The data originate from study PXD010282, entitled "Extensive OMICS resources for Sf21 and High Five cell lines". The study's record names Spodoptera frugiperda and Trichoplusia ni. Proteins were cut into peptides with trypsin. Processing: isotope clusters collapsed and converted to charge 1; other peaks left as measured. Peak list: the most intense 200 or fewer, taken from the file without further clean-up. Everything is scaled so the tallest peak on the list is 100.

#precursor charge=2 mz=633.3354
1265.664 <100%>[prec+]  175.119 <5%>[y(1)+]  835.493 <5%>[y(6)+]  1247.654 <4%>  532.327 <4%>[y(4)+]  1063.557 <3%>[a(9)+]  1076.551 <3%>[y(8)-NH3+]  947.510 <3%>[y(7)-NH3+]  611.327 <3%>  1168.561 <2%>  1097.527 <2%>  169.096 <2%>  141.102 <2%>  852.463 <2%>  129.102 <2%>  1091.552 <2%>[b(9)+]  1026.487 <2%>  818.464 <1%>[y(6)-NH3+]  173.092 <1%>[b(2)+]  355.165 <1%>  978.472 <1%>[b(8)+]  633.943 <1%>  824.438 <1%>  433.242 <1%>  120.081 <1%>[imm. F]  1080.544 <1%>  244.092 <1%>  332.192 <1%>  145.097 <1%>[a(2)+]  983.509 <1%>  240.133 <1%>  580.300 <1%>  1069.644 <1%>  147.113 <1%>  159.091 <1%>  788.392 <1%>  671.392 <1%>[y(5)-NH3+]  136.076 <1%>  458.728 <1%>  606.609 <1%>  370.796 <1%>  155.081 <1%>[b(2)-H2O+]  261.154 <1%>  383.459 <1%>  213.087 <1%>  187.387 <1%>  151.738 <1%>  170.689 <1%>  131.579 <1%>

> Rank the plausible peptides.
1) ATEEFRPFIR [99%]

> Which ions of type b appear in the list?
b2, b8 and b9.

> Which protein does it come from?
Protein RER1 (LOC118266758, A0A2H1VH83, Spodoptera frugiperda), residues 106 to 115; it is shared, with other genes numbering 1.

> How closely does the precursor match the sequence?
m/z calculated: 633.3355. Resulting error: -0.1 ppm.